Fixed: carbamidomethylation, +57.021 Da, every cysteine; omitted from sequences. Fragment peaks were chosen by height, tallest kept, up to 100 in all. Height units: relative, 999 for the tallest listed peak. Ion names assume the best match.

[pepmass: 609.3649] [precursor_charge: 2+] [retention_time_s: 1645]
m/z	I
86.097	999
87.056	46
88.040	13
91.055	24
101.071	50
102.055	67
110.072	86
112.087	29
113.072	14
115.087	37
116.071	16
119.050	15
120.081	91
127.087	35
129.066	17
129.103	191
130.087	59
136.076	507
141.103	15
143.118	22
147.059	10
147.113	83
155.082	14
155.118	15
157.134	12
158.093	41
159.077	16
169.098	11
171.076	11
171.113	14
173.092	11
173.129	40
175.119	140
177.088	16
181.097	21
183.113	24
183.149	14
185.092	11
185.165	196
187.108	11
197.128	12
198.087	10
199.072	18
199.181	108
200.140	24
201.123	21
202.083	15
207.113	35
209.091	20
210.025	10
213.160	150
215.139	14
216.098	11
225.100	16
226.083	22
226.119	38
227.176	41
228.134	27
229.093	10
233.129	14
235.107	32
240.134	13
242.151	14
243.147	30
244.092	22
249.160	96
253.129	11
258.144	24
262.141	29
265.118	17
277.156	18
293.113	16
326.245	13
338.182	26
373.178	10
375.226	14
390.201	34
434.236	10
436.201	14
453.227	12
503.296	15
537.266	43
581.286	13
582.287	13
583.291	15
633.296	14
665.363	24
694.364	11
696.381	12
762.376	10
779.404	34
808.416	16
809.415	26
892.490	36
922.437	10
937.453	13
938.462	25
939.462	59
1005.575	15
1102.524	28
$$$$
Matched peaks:
m/z 147.113: y1 +K
m/z 390.201: y3 +NE
m/z 537.266: y4 +F
m/z 665.363: y5 +K
m/z 779.404: y6 +N
m/z 892.490: y7 +L
m/z 1005.575: y8 +I
m/z 503.296: y8 2+
m/z 213.160: b2 +VL
m/z 326.245: b3 +I
m/z 129.103: y1-H2O
m/z 130.087: y1-NH3
m/z 258.144: y2-H2O
m/z 762.376: y6-NH3
m/z 185.165: a2
m/z 199.181: int LI-CO
m/z 200.140: int LN-CO
m/z 216.098: int NE-CO
m/z 226.083: int NE-H2O
m/z 227.176: int LI
m/z 228.134: int LN
m/z 243.147: int NK
m/z 244.092: int NE
m/z 86.097: imm L/I
m/z 87.056: imm N
m/z 102.055: imm E
m/z 120.081: imm F
Top candidate: VLILNKFNEK (99%)
Intensity explained: 53%; Precursor neutral mass: 1216.715 Da

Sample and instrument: Proteins were cut into peptides with trypsin. Fragmentation was done with HCD.